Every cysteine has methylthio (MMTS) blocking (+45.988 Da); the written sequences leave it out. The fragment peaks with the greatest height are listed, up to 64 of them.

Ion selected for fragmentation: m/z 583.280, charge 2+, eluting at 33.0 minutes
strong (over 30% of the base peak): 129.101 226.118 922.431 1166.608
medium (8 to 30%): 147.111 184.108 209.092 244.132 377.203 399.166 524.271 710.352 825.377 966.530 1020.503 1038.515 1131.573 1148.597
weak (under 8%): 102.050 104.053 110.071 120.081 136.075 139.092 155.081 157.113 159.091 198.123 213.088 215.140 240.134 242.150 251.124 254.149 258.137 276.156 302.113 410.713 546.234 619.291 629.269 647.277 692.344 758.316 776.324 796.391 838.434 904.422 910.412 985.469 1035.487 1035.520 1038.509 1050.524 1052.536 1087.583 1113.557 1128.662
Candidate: DKPDWFTEK
Probability correct: 0.99
Modifications: none | Intensity explained: 56% | Bond coverage: 8 of 8 | Neutral mass: 1164.545 Da | Order not fixed by the main ion series: none
Assignments: 120.081 = imm F, 129.101 = y_1-H2O, 147.111 = y_1, 159.091 = imm W, 226.118 = b_2-H2O, 244.132 = b_2, 276.156 = y_2, 377.203 = y_3, 399.166 = internal PDW, 524.271 = y_4, 546.234 = internal PDWF, 692.344 = y_5-H2O, 710.352 = y_5, 776.324 = internal PDWFTE, 825.377 = y_6, 904.422 = y_7-H2O, 922.431 = y_7, 1050.524 = y_8

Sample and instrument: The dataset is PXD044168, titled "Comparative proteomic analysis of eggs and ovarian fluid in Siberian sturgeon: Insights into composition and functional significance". The sample was obtained from Acipenser baerii. The protein sample was treated with trypsin for digestion. Spectra were acquired on Orbitrap Exploris 480.